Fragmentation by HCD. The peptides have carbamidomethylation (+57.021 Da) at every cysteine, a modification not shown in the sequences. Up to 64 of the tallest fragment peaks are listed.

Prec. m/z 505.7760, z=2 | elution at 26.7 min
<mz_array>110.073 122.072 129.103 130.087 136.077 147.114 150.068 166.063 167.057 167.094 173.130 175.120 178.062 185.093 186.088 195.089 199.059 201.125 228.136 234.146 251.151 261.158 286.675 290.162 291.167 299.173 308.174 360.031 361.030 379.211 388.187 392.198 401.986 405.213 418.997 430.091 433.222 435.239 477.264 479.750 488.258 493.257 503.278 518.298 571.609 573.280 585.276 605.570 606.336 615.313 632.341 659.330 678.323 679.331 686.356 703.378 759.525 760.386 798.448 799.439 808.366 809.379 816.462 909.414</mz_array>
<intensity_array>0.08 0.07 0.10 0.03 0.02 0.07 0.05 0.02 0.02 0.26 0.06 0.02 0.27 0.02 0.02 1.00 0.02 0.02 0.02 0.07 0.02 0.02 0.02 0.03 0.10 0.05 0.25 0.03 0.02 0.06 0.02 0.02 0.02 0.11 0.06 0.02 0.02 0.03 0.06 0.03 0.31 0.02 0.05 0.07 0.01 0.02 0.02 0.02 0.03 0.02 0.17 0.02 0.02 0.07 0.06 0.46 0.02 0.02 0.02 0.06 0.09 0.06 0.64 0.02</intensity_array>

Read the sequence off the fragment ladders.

Converting the precursor at m/z 505.7760 (2+) to neutral mass gives 1009.537 Da.

y series (read from the C-terminus; start 19.018, water plus a proton):
y1 147.114: +128.096 = K
y2 234.146: +87.032 = S
y3 291.167: +57.021 = G
y4 405.213: +114.046 = N
y5 518.298: +113.085 = L/I
y6 632.341: +114.043 = N
y7 703.378: +71.037 = A
y8 816.462: +113.084 = L/I
Remainder from the last y ion to MH+: 194.08 = a gap that may be G + H (this step gives no order)

The b-ion series, read from the N-terminus, with a start of 1.007 (one proton):
b2 195.089: +194.082 = a gap that may be G + H (this step gives no order)
b3 308.174: +113.085 = L/I
b4 379.211: +71.037 = A
b5 493.257: +114.046 = N
b6 606.336: +113.079 = L/I

Together the steps give [194.082]LANLNGSK, with each open stretch written as its mass. Any L could be I.

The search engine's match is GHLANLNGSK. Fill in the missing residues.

GH weighs 194.080, for the gap of 194.082.
Its calculated mass is 1009.530 Da, and the precursor gives 1009.537.

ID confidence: 99%
Explained peaks:
* 110.073 = Imm-H
* 129.103 = y1-H2O
* 130.087 = y1-NH3
* 147.114 = y1
* 167.094 = a2
* 186.088 = AN internal
* 195.089 = b2
* 228.136 = NL internal
* 234.146 = y2
* 251.151 = HL internal
* 290.162 = b3-H2O
* 291.167 = y3
* 299.173 = LAN internal
* 308.174 = b3
* 379.211 = b4
* 388.187 = y4-NH3
* 405.213 = y4
* 477.264 = y9(2+)
* 493.257 = b5
* 518.298 = y5
* 606.336 = b6
* 615.313 = y6-NH3
* 632.341 = y6
* 686.356 = y7-NH3
* 703.378 = y7
* 760.386 = b8-NH3
* 798.448 = y8-H2O
* 799.439 = y8-NH3
* 816.462 = y8